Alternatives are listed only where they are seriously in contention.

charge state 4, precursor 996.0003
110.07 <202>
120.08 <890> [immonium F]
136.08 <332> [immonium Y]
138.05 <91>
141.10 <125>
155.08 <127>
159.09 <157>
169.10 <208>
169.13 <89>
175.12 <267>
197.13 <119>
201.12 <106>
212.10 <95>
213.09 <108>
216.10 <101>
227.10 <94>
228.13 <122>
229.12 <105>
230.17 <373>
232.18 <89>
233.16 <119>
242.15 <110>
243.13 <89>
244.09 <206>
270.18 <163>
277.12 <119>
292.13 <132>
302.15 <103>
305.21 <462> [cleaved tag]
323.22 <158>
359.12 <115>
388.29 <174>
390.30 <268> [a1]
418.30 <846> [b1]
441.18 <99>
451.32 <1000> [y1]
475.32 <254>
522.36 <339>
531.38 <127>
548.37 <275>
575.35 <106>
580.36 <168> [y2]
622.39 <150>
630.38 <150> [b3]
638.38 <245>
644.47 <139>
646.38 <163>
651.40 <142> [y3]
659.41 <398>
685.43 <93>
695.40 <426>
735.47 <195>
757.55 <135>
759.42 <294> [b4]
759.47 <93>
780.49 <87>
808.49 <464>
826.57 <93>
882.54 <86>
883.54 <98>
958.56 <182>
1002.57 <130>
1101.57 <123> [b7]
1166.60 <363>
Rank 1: (tmtpro)-LPDEVENPGMNSGMLEEDLIQYYQFLAEK(tmtpro)
How sure: 90%
Mods: a TMTpro tag on the N-terminus and a TMTpro tag on K29
Elemental formula: C165[13C]14H276N36[15N]4O57S2
Theoretical neutral mass: 3979.9721 Da
Error: +0.0 ppm
Intensity explained: 35%
Protein match: Protein sel-1 homolog 1 (Sel1l, Q9Z2G6)
Protein positions: 338-366
Measured neutral mass: 3979.972 Da
Order not fixed by the main ion series: P2-D3, V5-N7, P8-L26

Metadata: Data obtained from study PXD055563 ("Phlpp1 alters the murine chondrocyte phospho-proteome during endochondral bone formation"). The sample derives from Mus musculus. Sample details: material: chondrocytes; extract: total protein (unenriched); fraction: 10. The peptides come from proteins digested with trypsin. Source instrument: Orbitrap Fusion Lumos.